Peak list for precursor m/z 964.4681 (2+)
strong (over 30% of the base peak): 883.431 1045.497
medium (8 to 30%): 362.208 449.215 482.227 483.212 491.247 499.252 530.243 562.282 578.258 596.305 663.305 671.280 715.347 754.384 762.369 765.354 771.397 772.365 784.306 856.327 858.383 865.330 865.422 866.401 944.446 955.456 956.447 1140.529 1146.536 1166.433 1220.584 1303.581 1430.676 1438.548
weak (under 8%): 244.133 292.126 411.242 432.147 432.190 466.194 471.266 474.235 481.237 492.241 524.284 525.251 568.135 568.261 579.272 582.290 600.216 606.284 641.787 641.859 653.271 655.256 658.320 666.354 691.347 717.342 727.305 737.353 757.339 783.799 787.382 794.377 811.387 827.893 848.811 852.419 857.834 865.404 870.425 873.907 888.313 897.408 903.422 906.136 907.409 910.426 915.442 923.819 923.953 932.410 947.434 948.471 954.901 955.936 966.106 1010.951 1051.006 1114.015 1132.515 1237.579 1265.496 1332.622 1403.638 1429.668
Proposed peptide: VIGDNPWTPEQLEQC(+71.04)K
P(correct): 99%
Modifications: propionamide on C15; Chemical formula: C84H130N22O28S; Precursor mass error: +3.7 ppm; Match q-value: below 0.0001; From protein: Proteasome adapter and scaffold protein ECM29 (ECPAS, Q5VYK3); Protein's organism: Homo sapiens; Order not fixed by the main ion series: V1-I2, G3-D4, P9-Q11, Q14-K16
What each peak is:
- y3, 449.215
- y4, 578.258
- y5, 691.347
- y8, 1045.497
- y9, 1146.536
- y10, 1332.622
- y11, 1429.668
- y11²⁺, 715.347
- y12²⁺, 772.365
- y14²⁺, 858.383
- b5, 499.252
- b6, 596.305
- b8, 883.431
- b11, 1237.579
- y3-NH3, 432.190
- b5-H2O, 481.237
- b5-NH3, 482.227
- b6-NH3, 579.272
- b7-NH3, 765.354
- b8-H2O, 865.422
- b8-NH3, 866.401
- precursor-H2O²⁺, 955.456
- precursor-NH3²⁺, 955.936
- precursor-NH3²⁺ M+1, 956.447

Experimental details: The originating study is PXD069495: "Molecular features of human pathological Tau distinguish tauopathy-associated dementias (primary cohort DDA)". In terms of species, the sample is from Homo sapiens. The sample: material: cerebral cortex; clinical group: chronic traumatic encephalopathy; extract: sarkosyl-insoluble fraction. The proteins underwent trypsin digestion. The mass spectrometer used for acquisition was timsTOF Pro.